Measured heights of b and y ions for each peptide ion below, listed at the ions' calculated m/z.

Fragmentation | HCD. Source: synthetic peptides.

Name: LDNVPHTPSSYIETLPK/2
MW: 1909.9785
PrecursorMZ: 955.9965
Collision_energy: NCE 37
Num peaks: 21
147.113 23 y1
229.118 24 b2
244.166 100 y2
343.161 43 b3
357.250 6 y3
442.230 7 b4
458.297 5 y4
587.340 4 y5
606.288 3 b11^2
676.341 4 b6
700.424 2 y6
777.389 19 b7
874.442 4 b8
1048.506 5 b10
1134.604 13 y10
1211.569 12 b11
1235.652 5 y11
1324.653 3 b12
1372.711 2 y12
1453.696 2 b13
1469.763 5 y13

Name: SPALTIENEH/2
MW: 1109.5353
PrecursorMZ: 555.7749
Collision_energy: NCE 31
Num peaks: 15
156.077 33 y1
185.092 45 b2
256.129 100 b3
285.119 8 y2
369.213 22 b4
371.672 2 y6^2
399.162 17 y3
470.261 10 b5
512.259 39 y9^2
528.205 31 y4
641.289 36 y5
742.337 95 y6
855.421 39 y7
926.458 34 y8
955.473 2 b9

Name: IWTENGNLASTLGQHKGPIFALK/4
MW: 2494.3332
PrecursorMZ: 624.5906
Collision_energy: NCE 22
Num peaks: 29
147.113 2 y1
300.171 42 b2
401.218 4 b3
470.614 2 y13^3
499.624 8 y14^3
523.303 11 y15^3
560.998 4 y16^3
598.351 20 y11^2
599.012 2 y17^3
618.019 2 y18^3
644.304 1 b5
654.893 10 y12^2
656.034 7 y19^3
699.048 9 y20^3
701.325 2 b6
705.417 13 y13^2
732.731 100 y21^3
745.461 1 y7
748.933 96 y14^2
783.750 3 b22^3
784.451 62 y15^2
794.757 20 y22^3
815.368 23 b7
840.993 11 y16^2
898.015 2 y17^2
926.526 1 y18^2
928.452 7 b8
983.547 8 y19^2
999.489 1 b9

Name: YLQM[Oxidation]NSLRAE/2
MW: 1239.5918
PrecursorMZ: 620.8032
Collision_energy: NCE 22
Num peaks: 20
148.060 3 y1
219.098 10 y2
277.155 24 b2
375.199 24 y3
405.213 18 b3
482.729 100 y8^2
488.283 11 y4
511.758 32 b8^2
539.271 22 y9^2
547.277 36 b9^2
552.249 9 b4
575.315 13 y5
666.292 4 b5
689.358 19 y6
753.324 3 b6
836.393 27 y7
866.408 3 b7
964.452 31 y8
1022.509 5 b8
1077.536 2 y9

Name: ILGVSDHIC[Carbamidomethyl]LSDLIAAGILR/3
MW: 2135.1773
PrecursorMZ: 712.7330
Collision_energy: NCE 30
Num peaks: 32
175.119 8 y1
227.175 27 b2
284.197 11 b3
288.203 3 y2
383.265 3 b4
401.287 3 y3
458.309 35 y4
498.253 4 b9^2
529.346 45 y5
554.795 3 b10^2
600.383 100 y6
655.824 34 b12^2
713.467 48 y7
722.383 5 b7
776.437 6 y14^2
826.551 12 y8
833.951 2 y15^2
835.467 5 b8
877.467 9 y16^2
927.001 2 y17^2
941.578 10 y9
955.512 64 y18^2
995.498 7 b9
1012.054 16 y19^2
1028.610 13 y10
1108.582 4 b10
1141.694 5 y11
1195.614 1 b11
1301.725 15 y12
1310.641 25 b12
1414.809 5 y13
1423.725 13 b13

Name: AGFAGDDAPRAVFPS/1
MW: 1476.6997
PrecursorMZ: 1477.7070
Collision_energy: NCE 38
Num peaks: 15
129.066 2 b2
203.103 20 y2
276.134 23 b3
347.171 5 b4
350.171 10 y3
404.193 2 b5
519.220 10 b6
634.247 10 b7
676.378 4 y6
705.284 8 b8
773.430 23 y7
844.468 100 y8
958.438 11 b10
959.495 30 y9
1029.475 4 b11

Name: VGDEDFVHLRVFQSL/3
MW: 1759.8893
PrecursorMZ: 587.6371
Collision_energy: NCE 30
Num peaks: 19
110.071 3 Imm-H
132.102 7 y1
157.097 12 b2
219.134 11 y2
272.124 3 b3
347.193 4 y3
500.290 7 y8^2
584.791 8 b10^2
623.359 4 y10^2
663.262 5 b6
680.872 5 y11^2
745.394 10 y12^2
749.430 9 y6
771.889 8 b13^2
802.907 27 y13^2
831.418 100 y14^2
862.515 14 y7
999.573 22 y8
1098.642 8 y9

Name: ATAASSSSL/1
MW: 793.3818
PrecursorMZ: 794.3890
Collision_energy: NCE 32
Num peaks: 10
173.092 29 b2
219.134 37 y2
244.129 76 b3
306.166 35 y3
315.166 100 b4
393.198 8 y4
402.198 57 b5
480.230 27 y5
489.230 22 b6
551.267 16 y6

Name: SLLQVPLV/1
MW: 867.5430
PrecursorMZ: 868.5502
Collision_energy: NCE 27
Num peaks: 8
201.123 14 b2
314.207 26 b3
328.223 72 y3
427.292 26 y4
442.266 97 b4
541.334 100 b5
638.387 4 b6
751.471 5 b7

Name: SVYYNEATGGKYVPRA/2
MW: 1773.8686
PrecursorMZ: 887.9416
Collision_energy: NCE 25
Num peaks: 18
187.108 15 b2
343.209 77 y3
350.171 38 b3
442.277 23 y4
605.341 23 y5
631.828 15 y12^2
713.360 46 y13^2
756.320 8 b6
790.457 8 y7
794.891 100 y14^2
843.418 8 b15^2
847.478 38 y8
948.526 38 y9
1019.563 38 y10
1148.606 15 y11
1262.649 23 y12
1425.712 8 y13
1432.674 15 b13

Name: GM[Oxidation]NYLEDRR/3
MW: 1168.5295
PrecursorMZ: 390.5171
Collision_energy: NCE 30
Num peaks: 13
166.114 44 y2^2
175.119 21 y1
205.064 12 b2
223.627 40 y3^2
288.148 20 y4^2
319.107 2 b3
331.220 20 y2
344.690 41 y5^2
426.222 41 y6^2
446.247 2 y3
483.244 100 y7^2
575.290 3 y4
688.374 3 y5